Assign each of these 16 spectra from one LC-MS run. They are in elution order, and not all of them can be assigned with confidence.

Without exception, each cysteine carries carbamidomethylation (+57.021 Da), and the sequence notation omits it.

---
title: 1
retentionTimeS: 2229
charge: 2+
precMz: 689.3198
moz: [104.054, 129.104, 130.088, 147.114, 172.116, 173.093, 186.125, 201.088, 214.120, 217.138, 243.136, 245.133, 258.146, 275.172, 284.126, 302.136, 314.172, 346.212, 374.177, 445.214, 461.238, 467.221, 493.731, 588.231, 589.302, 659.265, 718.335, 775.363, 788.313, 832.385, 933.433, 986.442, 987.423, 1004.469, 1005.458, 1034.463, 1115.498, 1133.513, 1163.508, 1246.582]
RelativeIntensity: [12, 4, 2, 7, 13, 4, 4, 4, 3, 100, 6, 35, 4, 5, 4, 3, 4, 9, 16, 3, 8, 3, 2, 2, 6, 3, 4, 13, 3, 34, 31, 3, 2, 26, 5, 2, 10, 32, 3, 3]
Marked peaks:
147.114 y1 +K
275.172 y2 +Q
346.212 y3 +A
461.238 y4 +D
589.302 y5 +Q
718.335 y6 +E
775.363 y7 +G
832.385 y8 +G
933.433 y9 +T
467.221 y9 2+
1004.469 y10 +A
1133.513 y11 +E
245.133 b2 +MI
374.177 b3 +E
445.214 b4 +A
129.104 y1-H2O
130.088 y1-NH3
258.146 y2-NH3
493.731 y10-H2O 2+
1115.498 y11-H2O
217.138 a2
173.093 int(AT)
201.088 int(EA)
243.136 int(IE)
284.126 int(EAT-H2O)
302.136 int(EAT)
314.172 int(IEA)
104.054 M immonium
Putative peptide: MIEATGGEQDAQK (99%)
Chemical formula: C55H92N16O23S; Cleavages seen: 11 of 12; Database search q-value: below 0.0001

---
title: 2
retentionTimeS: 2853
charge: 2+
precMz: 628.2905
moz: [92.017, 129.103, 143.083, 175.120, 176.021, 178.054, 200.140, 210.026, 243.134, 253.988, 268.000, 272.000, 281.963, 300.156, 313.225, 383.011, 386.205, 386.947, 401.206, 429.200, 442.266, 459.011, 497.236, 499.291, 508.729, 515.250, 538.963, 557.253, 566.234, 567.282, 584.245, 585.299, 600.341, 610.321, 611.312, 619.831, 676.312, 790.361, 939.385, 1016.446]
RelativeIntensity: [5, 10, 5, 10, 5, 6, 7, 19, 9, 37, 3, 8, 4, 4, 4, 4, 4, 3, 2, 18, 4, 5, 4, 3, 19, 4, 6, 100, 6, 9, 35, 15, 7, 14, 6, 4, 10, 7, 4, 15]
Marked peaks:
175.120 y1 +R
676.312 y6
790.361 y7 +N
1016.446 y9 +PE
508.729 y9 2+
557.253 y10 2+ +P
143.083 b2 +AA
Putative peptide: AAPPENPMSADR (90%)
Chemical formula: C51H82N16O19S; Cleavages seen: 5 of 11; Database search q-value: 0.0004

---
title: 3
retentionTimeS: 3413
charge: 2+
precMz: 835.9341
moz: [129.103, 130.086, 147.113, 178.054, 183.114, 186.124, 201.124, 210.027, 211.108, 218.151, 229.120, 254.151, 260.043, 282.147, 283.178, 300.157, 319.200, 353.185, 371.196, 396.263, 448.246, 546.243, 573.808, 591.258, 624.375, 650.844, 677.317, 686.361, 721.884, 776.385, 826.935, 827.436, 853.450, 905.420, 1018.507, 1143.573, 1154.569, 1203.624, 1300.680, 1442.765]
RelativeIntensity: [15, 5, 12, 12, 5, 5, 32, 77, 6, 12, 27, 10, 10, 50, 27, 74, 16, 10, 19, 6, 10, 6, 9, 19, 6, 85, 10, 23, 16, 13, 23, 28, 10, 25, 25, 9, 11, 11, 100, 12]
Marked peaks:
147.113 y1 +K
218.151 y2 +A
319.200 y3 +T
448.246 y4 +E
677.317 y6 +ND
776.385 y7 +V
905.420 y8 +E
1018.507 y9 +L
573.808 y10 2+ +K
1203.624 y11 +G
1300.680 y12 +P
650.844 y12 2+
686.361 y13 2+ +A
1442.765 y14 +A
721.884 y14 2+
229.120 b2 +EV
300.157 b3 +A
371.196 b4 +A
129.103 y1-H2O
130.086 y1-NH3
546.243 y5-NH3
211.108 b2-H2O
282.147 b3-H2O
353.185 b4-H2O
201.124 a2
826.935 precursor-H2O 2+
827.436 precursor-NH3 2+
186.124 int(GK)
283.178 int(PGK)
396.263 int(PGKL)
624.375 int(PGKLEV)
Putative peptide: EVAAPGKLEVNDETAK (99%)
Chemical formula: C71H119N19O27; Cleavages seen: 13 of 15; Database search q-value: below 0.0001

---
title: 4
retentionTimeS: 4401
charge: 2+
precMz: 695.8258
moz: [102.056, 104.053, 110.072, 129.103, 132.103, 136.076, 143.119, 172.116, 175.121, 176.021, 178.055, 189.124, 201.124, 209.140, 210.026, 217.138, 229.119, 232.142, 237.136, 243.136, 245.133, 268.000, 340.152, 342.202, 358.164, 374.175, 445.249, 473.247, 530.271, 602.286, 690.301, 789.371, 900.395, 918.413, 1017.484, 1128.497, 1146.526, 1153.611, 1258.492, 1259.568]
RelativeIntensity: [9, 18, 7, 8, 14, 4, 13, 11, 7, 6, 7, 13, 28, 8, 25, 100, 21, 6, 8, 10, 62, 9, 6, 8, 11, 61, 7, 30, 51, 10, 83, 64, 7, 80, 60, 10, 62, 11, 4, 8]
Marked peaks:
175.121 y1 +R
232.142 y2 +G
530.271 y6
690.301 y7 +C
789.371 y8 +V
1017.484 y10 +VE
1146.526 y11 +E
245.133 b2 +ML
374.175 b3 +E
473.247 b4 +V
602.286 b5 +E
918.413 b8 +VCG
900.395 b8-H2O
217.138 a2
445.249 a4
201.124 int(EV-CO)
229.119 int(EV)
243.136 int(LE)
340.152 int(EVE-H2O)
342.202 int(LEV)
358.164 int(EVE)
102.056 E immonium
104.053 M immonium
Putative peptide: MLEVEVCGPGSGR (99%)
Chemical formula: C56H95N17O20S2; Cleavages seen: 9 of 12; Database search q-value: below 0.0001

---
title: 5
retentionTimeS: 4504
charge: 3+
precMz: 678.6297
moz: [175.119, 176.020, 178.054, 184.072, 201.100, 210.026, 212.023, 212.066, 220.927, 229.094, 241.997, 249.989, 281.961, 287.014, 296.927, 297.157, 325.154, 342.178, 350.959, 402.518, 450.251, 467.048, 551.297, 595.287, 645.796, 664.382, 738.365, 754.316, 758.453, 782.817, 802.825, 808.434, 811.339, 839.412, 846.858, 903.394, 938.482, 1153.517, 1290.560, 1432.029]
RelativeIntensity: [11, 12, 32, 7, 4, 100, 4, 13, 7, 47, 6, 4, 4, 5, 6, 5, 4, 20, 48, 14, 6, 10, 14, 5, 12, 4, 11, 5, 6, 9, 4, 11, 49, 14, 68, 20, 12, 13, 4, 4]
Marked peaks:
175.119 y1 +R
450.251 y4 +AFG
551.297 y5 +T
664.382 y6 +L
808.434 y8 +SG
1153.517 y11 +DDD
645.796 y12 2+ +H
754.316 y14 2+ +GC
811.339 y16 2+ +GG
846.858 y17 2+ +A
903.394 y18 2+ +L
229.094 b2 +NN
342.178 b3 +L
802.825 y16-NH3 2+
212.066 b2-NH3
325.154 b3-NH3
201.100 a2
Putative peptide: NNLAGGGCHDDDSGLTAFGR (99%)
Chemical formula: C81H124N28O32S; Cleavages seen: 11 of 19; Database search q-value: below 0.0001

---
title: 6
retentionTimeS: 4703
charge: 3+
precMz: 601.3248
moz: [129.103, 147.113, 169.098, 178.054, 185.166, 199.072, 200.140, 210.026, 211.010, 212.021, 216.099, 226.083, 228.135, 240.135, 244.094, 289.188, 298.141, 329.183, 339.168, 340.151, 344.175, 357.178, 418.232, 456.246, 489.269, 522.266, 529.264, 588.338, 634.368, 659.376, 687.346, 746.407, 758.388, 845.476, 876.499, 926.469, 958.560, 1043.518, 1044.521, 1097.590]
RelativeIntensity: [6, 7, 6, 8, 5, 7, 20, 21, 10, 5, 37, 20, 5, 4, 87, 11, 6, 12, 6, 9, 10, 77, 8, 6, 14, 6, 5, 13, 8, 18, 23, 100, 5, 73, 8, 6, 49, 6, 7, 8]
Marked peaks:
687.346 y6
344.175 y6 2+
758.388 y7 +A
926.469 y9 +PA
634.368 b7
876.499 b9 +IE
Putative peptide: AGLHALAIEPAAPGEQTR (60%)
Likely interfering peptide: NELVSAVAEAAK (2+), giving y1 147.113, b2 244.094, y3 289.188, b3 357.178, y4 418.232, b4 456.246, y5 489.269, y6 588.338, y7 659.376, y8 746.407, y9 845.476, y10 958.560

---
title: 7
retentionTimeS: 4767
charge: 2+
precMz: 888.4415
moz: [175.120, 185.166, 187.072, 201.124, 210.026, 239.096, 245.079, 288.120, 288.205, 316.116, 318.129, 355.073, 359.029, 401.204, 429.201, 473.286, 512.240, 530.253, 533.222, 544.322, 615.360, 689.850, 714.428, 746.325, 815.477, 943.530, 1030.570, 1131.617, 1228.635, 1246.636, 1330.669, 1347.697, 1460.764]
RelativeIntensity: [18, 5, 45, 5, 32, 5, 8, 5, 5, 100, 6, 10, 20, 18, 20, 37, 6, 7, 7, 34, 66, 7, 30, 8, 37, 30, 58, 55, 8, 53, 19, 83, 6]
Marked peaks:
175.120 y1 +R
288.205 y2 +L
473.286 y4 +GQ
544.322 y5 +A
615.360 y6 +A
714.428 y7 +V
815.477 y8 +T
943.530 y9 +Q
1030.570 y10 +S
1131.617 y11 +T
1246.636 y12 +D
1347.697 y13 +T
1460.764 y14 +I
187.072 b2 +AD
316.116 b3 +E
429.201 b4 +I
530.253 b5 +T
746.325 b7 +DT
1228.635 y12-H2O
1330.669 y13-NH3
512.240 b5-H2O
288.120 a3
401.204 a4
201.124 int(TV)
245.079 int(DE)
318.129 int(TDT)
Putative peptide: ADEITDTSQTVAAGQLR (99%)
Chemical formula: C72H122N22O30; Cleavages seen: 14 of 16; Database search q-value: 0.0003

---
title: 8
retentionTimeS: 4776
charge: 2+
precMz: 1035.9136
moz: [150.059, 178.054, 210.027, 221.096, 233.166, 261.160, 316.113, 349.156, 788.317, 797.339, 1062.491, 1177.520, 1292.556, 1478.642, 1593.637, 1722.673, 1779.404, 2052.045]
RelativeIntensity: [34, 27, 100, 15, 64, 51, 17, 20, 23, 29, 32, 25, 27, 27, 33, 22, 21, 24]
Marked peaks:
150.059 y1 +M
221.096 y2 +A
349.156 y4 +AG
261.160 b2 +FL
1062.491 b9
1177.520 b10 +D
1292.556 b11 +D
1593.637 b14 +GED
1722.673 b15 +E
788.317 b14-H2O 2+
233.166 a2
316.113 int(DEA)
Putative peptide: FLENGSREEDDGEDEAGAM (90%)
Chemical formula: C82H123N23O38S; Cleavages seen: 8 of 18; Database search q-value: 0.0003

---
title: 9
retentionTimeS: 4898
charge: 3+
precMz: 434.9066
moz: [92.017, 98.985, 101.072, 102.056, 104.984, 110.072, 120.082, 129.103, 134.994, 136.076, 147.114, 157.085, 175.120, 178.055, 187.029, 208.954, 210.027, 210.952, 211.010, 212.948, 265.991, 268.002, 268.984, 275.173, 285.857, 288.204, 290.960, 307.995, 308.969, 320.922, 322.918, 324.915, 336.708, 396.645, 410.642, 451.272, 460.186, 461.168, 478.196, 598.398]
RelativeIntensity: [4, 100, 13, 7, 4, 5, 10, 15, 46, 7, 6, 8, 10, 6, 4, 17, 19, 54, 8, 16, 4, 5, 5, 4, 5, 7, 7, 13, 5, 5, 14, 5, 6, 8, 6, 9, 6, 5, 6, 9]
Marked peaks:
147.114 y1 +K
275.173 y2 +Q
598.398 y5 +PLI
478.196 b4
129.103 y1-H2O
460.186 b4-H2O
461.168 b4-NH3
101.072 a1
120.082 F immonium
Putative peptide: QSFDVQPLIQK (90%)
Chemical formula: C59H95N15O18; Cleavages seen: 4 of 10; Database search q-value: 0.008

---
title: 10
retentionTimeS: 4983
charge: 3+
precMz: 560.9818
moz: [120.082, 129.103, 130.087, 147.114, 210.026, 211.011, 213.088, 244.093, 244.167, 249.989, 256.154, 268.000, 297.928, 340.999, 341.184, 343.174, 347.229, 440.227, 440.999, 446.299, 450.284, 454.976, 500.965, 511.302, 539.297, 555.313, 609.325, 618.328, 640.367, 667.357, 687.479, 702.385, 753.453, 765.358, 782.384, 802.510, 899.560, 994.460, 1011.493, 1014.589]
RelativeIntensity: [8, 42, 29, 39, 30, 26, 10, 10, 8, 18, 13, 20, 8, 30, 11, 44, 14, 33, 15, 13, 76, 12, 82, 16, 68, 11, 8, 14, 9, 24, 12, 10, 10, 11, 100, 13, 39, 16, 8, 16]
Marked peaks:
147.114 y1 +K
347.229 y3 +SL
446.299 y4 +V
687.479 y6 +KI
802.510 y7 +D
899.560 y8 +P
450.284 y8 2+
1014.589 y9 +D
343.174 b3 +RGE
440.227 b4 +P
539.297 b5 +V
667.357 b6 +Q
782.384 b7 +D
994.460 b9 +PD
618.328 b11 2+ +KI
129.103 y1-H2O
130.087 y1-NH3
765.358 b7-NH3
609.325 b11-H2O 2+
511.302 a5
555.313 precursor-NH3 3+
213.088 int(DP)
244.093 int(QD)
341.184 int(PDK)
640.367 int(PDKIVS)
Putative peptide: RGEPVQDPDKIVSLK (99%)
Chemical formula: C73H125N21O24; Cleavages seen: 10 of 14; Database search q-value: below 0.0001

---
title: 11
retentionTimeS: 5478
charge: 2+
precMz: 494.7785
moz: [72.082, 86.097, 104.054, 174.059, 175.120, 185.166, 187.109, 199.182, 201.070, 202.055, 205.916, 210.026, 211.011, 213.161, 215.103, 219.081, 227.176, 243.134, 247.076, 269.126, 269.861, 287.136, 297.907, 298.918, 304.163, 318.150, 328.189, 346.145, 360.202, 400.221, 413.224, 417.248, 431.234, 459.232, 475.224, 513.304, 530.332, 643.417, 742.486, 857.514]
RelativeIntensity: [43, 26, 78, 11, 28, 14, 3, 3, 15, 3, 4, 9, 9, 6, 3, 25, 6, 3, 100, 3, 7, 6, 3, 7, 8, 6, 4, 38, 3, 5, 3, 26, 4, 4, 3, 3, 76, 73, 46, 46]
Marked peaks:
175.120 y1 +R
304.163 y2 +E
417.248 y3 +L
530.332 y4 +L
643.417 y5 +I
742.486 y6 +V
857.514 y7 +D
247.076 b2 +MD
346.145 b3 +V
459.232 b4 +I
287.136 y2-NH3
400.221 y3-NH3
513.304 y4-NH3
219.081 a2
318.150 a3
431.234 a4
185.166 int(VI-CO)
187.109 int(DV-CO)
199.182 int(IL-CO)
213.161 int(VI)
215.103 int(DV)
227.176 int(IL)
243.134 int(LE)
328.189 int(DVI)
72.082 V immonium
86.097 L/I immonium
104.054 M immonium
Putative peptide: MDVILLER (99%)
Chemical formula: C43H77N11O13S; Cleavages seen: 7 of 7; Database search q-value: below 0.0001

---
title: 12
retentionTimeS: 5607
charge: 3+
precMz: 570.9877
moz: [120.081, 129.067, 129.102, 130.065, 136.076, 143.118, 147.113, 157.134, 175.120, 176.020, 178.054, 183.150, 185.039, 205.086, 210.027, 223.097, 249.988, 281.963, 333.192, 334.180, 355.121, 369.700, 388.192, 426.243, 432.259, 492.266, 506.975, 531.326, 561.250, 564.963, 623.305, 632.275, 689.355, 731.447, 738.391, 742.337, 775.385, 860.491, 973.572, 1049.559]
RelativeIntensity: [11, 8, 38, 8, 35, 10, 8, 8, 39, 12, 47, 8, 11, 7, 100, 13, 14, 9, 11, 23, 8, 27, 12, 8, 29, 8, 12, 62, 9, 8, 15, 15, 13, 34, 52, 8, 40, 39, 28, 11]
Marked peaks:
175.120 y1 +R
333.192 y3 +SA
432.259 y4 +V
531.326 y5 +V
731.447 y7 +SI
860.491 y8 +E
973.572 y9 +I
334.180 b6 2+
738.391 b7 +A
369.700 b7 2+
426.243 b8 2+ +I
Putative peptide: AREVNPAIESIVVSAR (99%)
Chemical formula: C73H127N23O24; Cleavages seen: 8 of 15; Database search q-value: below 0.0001

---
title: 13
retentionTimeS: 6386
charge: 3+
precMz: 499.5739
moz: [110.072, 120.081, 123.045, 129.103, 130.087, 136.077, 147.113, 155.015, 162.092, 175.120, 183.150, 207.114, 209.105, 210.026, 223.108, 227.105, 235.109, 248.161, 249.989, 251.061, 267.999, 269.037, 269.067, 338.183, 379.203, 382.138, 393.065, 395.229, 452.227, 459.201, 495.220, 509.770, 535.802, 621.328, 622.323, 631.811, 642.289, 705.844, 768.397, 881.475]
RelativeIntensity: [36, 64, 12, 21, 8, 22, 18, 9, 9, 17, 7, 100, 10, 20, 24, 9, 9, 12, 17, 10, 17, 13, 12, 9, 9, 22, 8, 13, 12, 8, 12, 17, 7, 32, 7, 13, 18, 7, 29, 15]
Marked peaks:
147.113 y1 +K
248.161 y2 +T
395.229 y3 +F
621.328 y5 +PE
768.397 y6 +F
881.475 y7 +I
509.770 y8 2+ +H
631.811 y10 2+ +DE
235.109 b2 +SF
129.103 y1-H2O
130.087 y1-NH3
207.114 a2
227.105 int(PE)
382.138 int(DEH)
495.220 int(DEHI)
110.072 H immonium
120.081 F immonium
Putative peptide: SFDEHIFPEFTK (99%)
Chemical formula: C71H97N15O21; Cleavages seen: 8 of 11; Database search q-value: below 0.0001

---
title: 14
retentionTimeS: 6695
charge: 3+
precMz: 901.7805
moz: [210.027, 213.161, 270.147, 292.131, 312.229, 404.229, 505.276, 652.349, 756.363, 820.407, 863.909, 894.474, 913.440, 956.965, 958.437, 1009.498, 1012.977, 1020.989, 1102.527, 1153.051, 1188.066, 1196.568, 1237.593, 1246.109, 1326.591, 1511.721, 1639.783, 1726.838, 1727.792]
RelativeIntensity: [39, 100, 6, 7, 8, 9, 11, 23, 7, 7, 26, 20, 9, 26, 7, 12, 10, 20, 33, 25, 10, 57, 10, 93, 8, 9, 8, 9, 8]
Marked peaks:
404.229 y3 +QTR
505.276 y4 +T
652.349 y5 +F
894.474 y7 +EL
1009.498 y8 +D
1326.591 y11 +EGM
1511.721 y13 +GK
756.363 y13 2+
1639.783 y15 +GA
820.407 y15 2+
1726.838 y16 +S
863.909 y16 2+
913.440 y17 2+ +V
956.965 y18 2+ +S
1020.989 y19 2+ +Q
1102.527 y20 2+ +Y
1153.051 y21 2+ +T
1196.568 y22 2+ +S
1246.109 y23 2+ +V
213.161 b2 +IV
312.229 b3 +V
1188.066 y22-NH3 2+
1237.593 y23-NH3 2+
292.131 int(YQ)
Putative peptide: IVVSTYQSVSGAGKEGMDELFTQTR (99%)
Chemical formula: C116H187N31O41S; Cleavages seen: 16 of 24; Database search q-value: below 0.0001

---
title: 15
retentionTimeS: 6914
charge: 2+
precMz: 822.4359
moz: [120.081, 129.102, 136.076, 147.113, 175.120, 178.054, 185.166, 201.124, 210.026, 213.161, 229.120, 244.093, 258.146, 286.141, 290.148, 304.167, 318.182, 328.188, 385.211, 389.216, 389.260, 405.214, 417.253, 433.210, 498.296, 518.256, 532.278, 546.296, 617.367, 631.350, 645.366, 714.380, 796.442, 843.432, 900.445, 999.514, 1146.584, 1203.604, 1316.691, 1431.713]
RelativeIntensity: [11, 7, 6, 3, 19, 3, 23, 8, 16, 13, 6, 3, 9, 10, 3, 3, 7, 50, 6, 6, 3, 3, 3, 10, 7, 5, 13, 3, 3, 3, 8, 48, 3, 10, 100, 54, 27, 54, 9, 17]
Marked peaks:
175.120 y1 +R
290.148 y2 +D
389.216 y3 +V
518.256 y4 +E
714.380 y6 +PV
900.445 y8 +GE
999.514 y9 +V
1146.584 y10 +F
1203.604 y11 +G
1316.691 y12 +L
1431.713 y13 +D
213.161 b2 +VL
328.188 b3 +D
498.296 b5 +LG
645.366 b6 +F
185.166 a2
617.367 a6
201.124 int(LD-CO)
229.120 int(LD)
286.141 int(DLG)
304.167 int(GFV)
318.182 int(LGF)
417.253 int(LGFV)
433.210 int(DLGF)
120.081 F immonium
Putative peptide: VLDLGFVGEPVEVDR (50%); alternatively VIDLGFVGEPVEVDR (50%)
I/L variants: identical fragment masses.

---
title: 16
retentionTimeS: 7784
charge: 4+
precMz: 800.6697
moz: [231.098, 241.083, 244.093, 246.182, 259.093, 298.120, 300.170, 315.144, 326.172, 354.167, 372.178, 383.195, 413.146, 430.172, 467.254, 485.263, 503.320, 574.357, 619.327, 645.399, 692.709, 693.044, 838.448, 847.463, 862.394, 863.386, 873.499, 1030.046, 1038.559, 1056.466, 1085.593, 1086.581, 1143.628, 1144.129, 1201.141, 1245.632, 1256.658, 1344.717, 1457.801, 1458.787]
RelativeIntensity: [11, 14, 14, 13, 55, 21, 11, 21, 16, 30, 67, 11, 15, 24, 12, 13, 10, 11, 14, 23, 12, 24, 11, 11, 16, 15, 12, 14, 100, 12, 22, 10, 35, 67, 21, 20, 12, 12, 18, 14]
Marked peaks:
503.320 y4
574.357 y5 +A
645.399 y6 +A
873.499 y8 +DI
1245.632 y11 +DEQ
1344.717 y12 +V
1457.801 y13 +L
847.463 y15 2+ +HV
1038.559 y19 2+
692.709 y19 3+
1143.628 y21 2+ +PI
1201.141 y22 2+ +D
259.093 b2 +EE
372.178 b3 +L
485.263 b4 +I
838.448 y15-H2O 2+
1030.046 y19-NH3 2+
1086.581 y20-NH3 2+
1256.658 y23-NH3 2+
241.083 b2-H2O
354.167 b3-H2O
467.254 b4-H2O
231.098 a2
244.093 int(QD)
300.170 int(IW)
315.144 int(WQ)
326.172 int(DPI)
383.195 int(PAVD)
430.172 int(WQD)
693.044 y19 3+ M+1
1144.129 y21 2+ M+1
Putative peptide: EELIWQDPIPAVDHVLVDEQDIAALKDK (99%)
Chemical formula: C144H227N35O47; Cleavages seen: 14 of 27; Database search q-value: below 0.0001

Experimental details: The peptides come from proteins digested with trypsin. Run on Q Exactive.